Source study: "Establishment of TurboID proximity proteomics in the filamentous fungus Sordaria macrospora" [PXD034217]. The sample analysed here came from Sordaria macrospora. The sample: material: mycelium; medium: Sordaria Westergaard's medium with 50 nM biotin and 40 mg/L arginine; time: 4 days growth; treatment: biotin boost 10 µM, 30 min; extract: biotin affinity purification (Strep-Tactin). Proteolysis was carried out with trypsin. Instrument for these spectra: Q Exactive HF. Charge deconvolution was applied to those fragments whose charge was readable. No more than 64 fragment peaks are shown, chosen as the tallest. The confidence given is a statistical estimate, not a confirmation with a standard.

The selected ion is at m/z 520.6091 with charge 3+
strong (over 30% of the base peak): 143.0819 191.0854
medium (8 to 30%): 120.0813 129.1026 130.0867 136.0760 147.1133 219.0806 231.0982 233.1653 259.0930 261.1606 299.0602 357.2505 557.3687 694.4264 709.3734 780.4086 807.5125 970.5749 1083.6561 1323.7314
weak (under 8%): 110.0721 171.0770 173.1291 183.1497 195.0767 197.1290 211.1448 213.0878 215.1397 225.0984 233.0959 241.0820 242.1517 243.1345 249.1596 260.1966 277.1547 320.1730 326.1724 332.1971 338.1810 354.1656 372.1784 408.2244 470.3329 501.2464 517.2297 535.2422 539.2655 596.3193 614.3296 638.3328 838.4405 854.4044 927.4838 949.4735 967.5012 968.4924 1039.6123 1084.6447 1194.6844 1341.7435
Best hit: SMEEIYLHSLPIK
Confidence: 99%
Also possible: -
Mods: none; Chemical formula: C71H114N16O21S; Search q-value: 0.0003; Protein: Small ribosomal subunit protein uS5 (SMACR_07419, A0A8S8ZMB3); Position in protein: 62-74; Precursor neutral mass: 1558.805 Da
Ion assignments: 110.07 imm H, 129.10 y1-H2O, 130.09 y1-NH3, 136.08 imm Y, 147.11 y1, 183.15 int LP-CO, 191.09 a2, 211.14 int LP, 215.14 int EI-CO, 219.08 b2, 225.10 int HS, 231.10 int EE-CO, 241.08 int EE-H2O, 243.13 int EI, 249.16 int IY-CO, 259.09 int EE, 260.20 y2, 277.15 int IY, 320.17 int LHS-H2O, 338.18 int LHS, 354.17 int EEI-H2O, 357.25 y3, 372.18 int EEI, 470.33 y4, 501.25 int YLHS, 535.24 int EEIY, 557.37 y5, 694.43 y6, 780.41 prec++, 807.51 y7, 970.57 y8, 1083.66 y9, 1194.68 y10-H2O, 1323.73 y11-H2O, 1341.74 y11